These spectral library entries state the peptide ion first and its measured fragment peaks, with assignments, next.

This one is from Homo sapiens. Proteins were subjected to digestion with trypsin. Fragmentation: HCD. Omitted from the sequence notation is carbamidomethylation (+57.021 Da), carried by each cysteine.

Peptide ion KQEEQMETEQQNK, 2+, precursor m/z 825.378
101.071 10 Imm-Q
101.108 4 a(1)
129.103 46 y(1)-H2O
130.087 4 y(1)-NH3
147.113 11 y(1)
175.119 21
226.119 6
239.151 10 b(2)-H2O
240.099 5 int(QE-H2O)
240.135 13 b(2)-NH3
244.130 4 y(2)-NH3
257.162 9 b(2)
258.109 4 int(QE)
261.156 22 y(2)
281.125 5
352.161 8
371.206 4 y(3)-H2O
372.188 4 y(3)-NH3
386.205 9 b(3)
387.154 6 int(QEE)
389.213 8 y(3)
423.200 5
499.265 5 y(4)-H2O
500.249 8 y(4)-NH3
515.247 6 b(4)
517.275 9 y(4)
603.315 5
612.419 7
616.417 8
626.280 3 b(5)-NH3
643.310 5 b(5)
646.316 8 y(5)
685.330 5
702.353 100
712.369 15
720.366 2
747.366 15 y(6)
752.326 7 b(12)++
761.328 5 y(12)++
761.820 5
762.375 24
774.350 5 b(6)
807.863 4
808.359 8
816.371 7 precursor-H2O++
816.865 28 precursor-NH3++
868.482 11
869.471 8
876.407 12 y(7)
886.492 25
903.390 8 b(7)
918.505 4
927.537 6
946.521 9
1007.448 11 y(8)
1133.470 10 b(9)
1135.509 9 y(9)
1261.526 9 b(10)
1264.536 9 y(10)
1389.598 8 b(11)
1393.583 15 y(11)
1504.612 7 y(12)-NH3
1521.637 6 y(12)
1522.651 8 y(12) isotope
Assignment confidence: high, 99%